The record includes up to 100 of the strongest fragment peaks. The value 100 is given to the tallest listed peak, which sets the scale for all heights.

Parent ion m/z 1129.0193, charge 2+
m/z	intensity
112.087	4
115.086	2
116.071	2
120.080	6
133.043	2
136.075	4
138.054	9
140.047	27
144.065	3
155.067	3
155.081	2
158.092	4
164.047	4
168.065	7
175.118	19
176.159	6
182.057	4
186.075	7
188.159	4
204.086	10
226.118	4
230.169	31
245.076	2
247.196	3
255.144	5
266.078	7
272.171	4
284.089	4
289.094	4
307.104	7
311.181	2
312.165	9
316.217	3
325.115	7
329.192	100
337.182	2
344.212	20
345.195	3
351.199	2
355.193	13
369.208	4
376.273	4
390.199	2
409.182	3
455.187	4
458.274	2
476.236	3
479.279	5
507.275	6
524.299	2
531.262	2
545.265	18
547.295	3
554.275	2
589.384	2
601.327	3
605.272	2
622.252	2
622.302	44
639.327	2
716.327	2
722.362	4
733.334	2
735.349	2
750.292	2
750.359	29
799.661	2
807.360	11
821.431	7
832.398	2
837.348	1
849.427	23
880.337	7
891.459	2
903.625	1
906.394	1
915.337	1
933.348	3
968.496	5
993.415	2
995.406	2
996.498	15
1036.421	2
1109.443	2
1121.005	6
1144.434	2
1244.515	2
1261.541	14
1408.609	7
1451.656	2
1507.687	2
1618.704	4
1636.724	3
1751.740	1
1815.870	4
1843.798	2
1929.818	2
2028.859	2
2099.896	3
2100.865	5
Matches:
- [+229.1629]-NYDQVFPQNDFDTDGPR (prob. 99%)
Modifications: a TMT 6/10/11-plex tag on the N-terminus
Chemical formula: C96[13C]4H142N25[15N]O34
Precursor error: -2.0 ppm
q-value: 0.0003
Protein: Uncharacterized protein (NEMVEDRAFT_v1g88221, A7RNI7)
Location: 611-627
Species: Nematostella vectensis
Neutral mass: 2256.024 Da
Order not fixed by the main ion series: P7-Q8, N9-D10, F11-D12, T13-D14
Peak labels: R-NH3 immonium 112.087; F immonium 120.080; Y immonium 136.075; int GP 155.081; y1-NH3 158.092; y1 175.118; int PQ 226.118; whole tag 230.169; y2-NH3 255.144; y2 272.171; y3-H2O 311.181; y3-NH3 312.165; a1 316.217; y3 329.192; b1 344.212; int PQND 455.187; a2 479.279; b2 507.275; y5 545.265; b3-NH3 605.272; b3 622.302; a4 722.362; b4-NH3 733.334; b4 750.359; y7 807.360; a5 821.431; b5-NH3 832.398; b5 849.427; a6 968.496; b6 996.498; y9 1036.421; y11-NH3 1244.515; y11 1261.541; y12 1408.609; y13 1507.687; y14-NH3 1618.704

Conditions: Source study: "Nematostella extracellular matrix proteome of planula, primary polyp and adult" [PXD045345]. Taxonomy: Nematostella vectensis. Sample details: material: decellularized mesoglea (extracellular matrix). The peptides come from proteins digested with trypsin. Mass spectrometer used: Q Exactive.